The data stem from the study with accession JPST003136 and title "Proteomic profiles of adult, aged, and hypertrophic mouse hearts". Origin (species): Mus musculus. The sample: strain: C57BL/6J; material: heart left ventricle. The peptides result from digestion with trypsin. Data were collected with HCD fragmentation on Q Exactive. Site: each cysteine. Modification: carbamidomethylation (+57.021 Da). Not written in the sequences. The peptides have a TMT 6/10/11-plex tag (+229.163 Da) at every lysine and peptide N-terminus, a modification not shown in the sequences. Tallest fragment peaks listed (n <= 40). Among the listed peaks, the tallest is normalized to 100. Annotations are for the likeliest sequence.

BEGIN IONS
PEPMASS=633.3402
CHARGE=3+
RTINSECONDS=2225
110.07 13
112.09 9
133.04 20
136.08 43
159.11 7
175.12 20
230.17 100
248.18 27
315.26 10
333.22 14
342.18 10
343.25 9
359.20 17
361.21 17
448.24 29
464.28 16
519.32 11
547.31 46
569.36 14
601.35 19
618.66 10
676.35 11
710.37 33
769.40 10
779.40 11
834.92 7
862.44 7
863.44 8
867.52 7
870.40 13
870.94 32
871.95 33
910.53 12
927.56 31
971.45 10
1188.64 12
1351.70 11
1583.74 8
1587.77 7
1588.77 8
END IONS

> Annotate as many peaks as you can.
imm(R-NH3) at 112.09, imm(C(cam)) at 133.04, imm(Y) at 136.08, y1 at 175.12, tag ion at 230.17, a1 at 333.22, y3-NH3 at 342.18, y3 at 359.20, b1 at 361.21, b2 at 448.24, y6 2+ at 464.28, a3 at 519.32, b3 at 547.31, internal-PNK at 569.36, y9 2+ at 676.35, b4 at 710.37, y11 2+ at 769.40, b5 at 870.40, y6-NH3 at 910.53, y6 at 927.56, b6 at 971.45, y8 at 1188.64, y9 at 1351.70

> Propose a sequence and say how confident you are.
MSVYCTPNKPSR
Match probability: 0.99

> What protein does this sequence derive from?
Sarcoplasmic/endoplasmic reticulum calcium ATPase 2 (Atp2a2, O55143), residues 494 to 505.